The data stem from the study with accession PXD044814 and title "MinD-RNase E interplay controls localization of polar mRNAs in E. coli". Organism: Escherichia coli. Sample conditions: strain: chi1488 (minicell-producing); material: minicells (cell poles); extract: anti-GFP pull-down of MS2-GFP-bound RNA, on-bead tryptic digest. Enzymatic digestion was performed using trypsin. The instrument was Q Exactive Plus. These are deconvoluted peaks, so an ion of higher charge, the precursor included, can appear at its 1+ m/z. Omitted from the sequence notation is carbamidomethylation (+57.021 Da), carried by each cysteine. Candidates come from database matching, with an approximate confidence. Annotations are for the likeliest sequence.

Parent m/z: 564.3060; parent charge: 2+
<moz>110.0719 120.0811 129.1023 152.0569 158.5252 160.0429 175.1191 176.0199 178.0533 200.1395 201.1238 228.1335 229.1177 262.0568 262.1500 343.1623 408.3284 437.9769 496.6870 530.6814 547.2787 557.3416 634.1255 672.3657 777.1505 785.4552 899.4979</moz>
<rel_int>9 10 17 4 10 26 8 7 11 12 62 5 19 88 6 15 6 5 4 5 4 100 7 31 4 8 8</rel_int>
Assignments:
175.1191	y1 +R
557.3416	y5
672.3657	y6 +D
785.4552	y7 +I
899.4979	y8 +N
229.1177	b2 +DL
343.1623	b3 +N
201.1238	a2
200.1395	internal LN-28
228.1335	internal LN
Top candidate: DLNIDPATLR
Probability correct: 99%
Other candidates: none close
PTMs: none; Calculated mass: 1126.5982 Da; Explained intensity: 55%; Bond coverage: 5 of 9; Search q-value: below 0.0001; Protein: Alpha-galactosidase (melA, P06720); Position in protein: 186-195; Taxon: Escherichia coli; Measured neutral mass: 1126.597 Da